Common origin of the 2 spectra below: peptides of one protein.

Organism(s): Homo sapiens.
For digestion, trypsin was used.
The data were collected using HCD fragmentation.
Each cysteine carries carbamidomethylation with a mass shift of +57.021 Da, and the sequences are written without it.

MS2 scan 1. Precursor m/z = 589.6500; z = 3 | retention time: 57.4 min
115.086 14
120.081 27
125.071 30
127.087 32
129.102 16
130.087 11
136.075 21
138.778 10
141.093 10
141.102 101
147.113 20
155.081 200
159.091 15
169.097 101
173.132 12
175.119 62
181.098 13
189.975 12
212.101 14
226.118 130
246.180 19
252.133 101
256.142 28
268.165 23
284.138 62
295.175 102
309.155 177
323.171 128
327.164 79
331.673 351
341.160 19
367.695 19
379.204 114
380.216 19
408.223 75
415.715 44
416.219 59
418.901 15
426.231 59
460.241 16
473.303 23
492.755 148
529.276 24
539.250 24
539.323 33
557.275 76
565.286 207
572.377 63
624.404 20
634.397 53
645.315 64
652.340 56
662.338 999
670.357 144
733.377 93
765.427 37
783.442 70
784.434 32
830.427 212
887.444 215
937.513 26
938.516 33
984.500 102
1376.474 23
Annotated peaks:
- y1 +R, 175.12
- y3 +GF, 379.20
- y4 +W, 565.29
- y5 +P, 662.34
- y5^2, 331.67
- y6 +A, 733.38
- y7 +P, 830.43
- y7^2, 415.72
- y8 +G, 887.44
- y9 +P, 984.50
- y9^2, 492.76
- b5, 557.28
- b6 +I, 670.36
- b7 +L, 783.44
- b9 +PG, 937.51
- y5-NH3, 645.32
- b6-H2O, 652.34
- b7-H2O, 765.43
- a5, 529.28
- internal PG-CO, 127.09
- internal PA-CO, 141.10
- internal PG, 155.08
- internal PA, 169.10
- internal PQ, 226.12
- internal PGP, 252.13
- internal PW-CO, 256.14
- internal LPG, 268.17
- internal PW, 284.14
- internal PQT-H2O, 309.16
- internal PGPA, 323.17
- internal PQT, 327.16
- internal PWG, 341.16
- internal PQTV, 426.23
- Imm-F, 120.08
- Imm-W, 159.09
Putative peptide: MPQTVILPGPAPWGFR (near certain, 99%)

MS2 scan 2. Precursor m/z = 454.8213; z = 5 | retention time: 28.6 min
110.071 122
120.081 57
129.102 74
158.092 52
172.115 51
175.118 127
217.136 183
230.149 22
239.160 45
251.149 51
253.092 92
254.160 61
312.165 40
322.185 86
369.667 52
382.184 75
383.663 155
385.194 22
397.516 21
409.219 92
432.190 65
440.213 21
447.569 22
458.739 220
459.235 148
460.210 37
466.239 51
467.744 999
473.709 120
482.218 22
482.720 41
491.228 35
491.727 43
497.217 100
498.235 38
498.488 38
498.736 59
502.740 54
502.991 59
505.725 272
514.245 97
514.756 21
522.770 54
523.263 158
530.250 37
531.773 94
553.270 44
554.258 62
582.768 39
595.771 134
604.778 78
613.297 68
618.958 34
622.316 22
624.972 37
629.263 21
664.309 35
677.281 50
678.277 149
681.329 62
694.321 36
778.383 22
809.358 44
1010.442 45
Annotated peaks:
- y1 +R, 175.12
- y2 +F, 322.19
- y3 +S, 409.22
- y4 +G, 466.24
- y5 +S, 553.27
- y6 +Q, 681.33
- y8^2 +PR, 467.74
- y8^3, 312.17
- y9^2 +Q, 531.77
- b4, 497.22
- b8, 1010.44
- b8^2, 505.73
- b10^2 +PT, 604.78
- y1-NH3, 158.09
- y8-H2O^2, 458.74
- y8-NH3^2, 459.24
- y9-H2O^2, 522.77
- y9-NH3^2, 523.26
- y11-NH3^2, 622.32
- b10-H2O^2, 595.77
- a2, 217.14
- internal LH, 251.15
- internal HD, 253.09
- internal PR, 254.16
- internal NRN, 385.19
- Imm-H, 110.07
- Imm-F, 120.08
Putative peptide: MLHDNRNEPTQPRQSGSFR (near certain, 99%)

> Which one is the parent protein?
PDZ and LIM domain protein 3 (PDLIM3, Q53GG5).

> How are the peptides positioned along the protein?
MPQTVILPGPAPWGFR (1-16), MLHDNRNEPTQPRQSGSFR (236-254).

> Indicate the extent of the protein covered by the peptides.
35 of 364 amino acid residues (10%).